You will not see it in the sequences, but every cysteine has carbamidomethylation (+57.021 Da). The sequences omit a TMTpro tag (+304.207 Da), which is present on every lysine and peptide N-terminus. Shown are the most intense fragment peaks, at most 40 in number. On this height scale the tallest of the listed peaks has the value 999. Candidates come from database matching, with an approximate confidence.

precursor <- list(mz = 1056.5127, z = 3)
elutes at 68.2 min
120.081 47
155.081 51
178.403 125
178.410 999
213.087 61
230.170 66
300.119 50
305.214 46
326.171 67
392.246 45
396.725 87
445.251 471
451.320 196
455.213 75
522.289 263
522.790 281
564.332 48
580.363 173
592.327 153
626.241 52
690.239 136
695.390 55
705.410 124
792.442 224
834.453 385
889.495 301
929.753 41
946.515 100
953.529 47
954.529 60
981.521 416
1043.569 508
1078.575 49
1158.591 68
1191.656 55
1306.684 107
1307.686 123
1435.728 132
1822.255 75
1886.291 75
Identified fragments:
120.081 immonium F
155.081 int PG
213.087 int PD
300.119 int PDS
305.214 tag ion
326.171 int PLD
392.246 b1
396.725 y4++
445.251 y5++
451.320 y1
455.213 int PLDE
522.289 y7++
522.790 y7++ 13C
564.332 a3
580.363 y2
592.327 b3
695.390 y3
705.410 b4
792.442 y4
834.453 b5
889.495 y5
946.515 y6
953.529 a6
981.521 b6
1043.569 y7
1078.575 b7
1158.591 y8
1191.656 b8
1306.684 b9
1307.686 b9 13C
1435.728 b10
Leading candidate: SAELEFPLDEPDSM[+15.9949]GADPGPPDEK (confidence 99%)
Monoisotopic mass: 3166.5149 Da | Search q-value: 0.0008 | Source protein: Microprocessor complex subunit DGCR8 (DGCR8, Q8WYQ5) | Order not shown by the fragments: A2-E3, P11-A16

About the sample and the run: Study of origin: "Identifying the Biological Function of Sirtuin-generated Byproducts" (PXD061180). The material is from Homo sapiens. The sample: strain: HCT116; material: cell lysate; extract: soluble fraction after 48-58 °C heat gradient; multiplexed treatments: water control, O-acetyl-ADP-ribose, ADP-ribose, nicotinamide, NAD, AMP (1 mM each). For digestion, trypsin was used. Acquisition details: instrument Orbitrap Fusion Lumos, fragmentation HCD.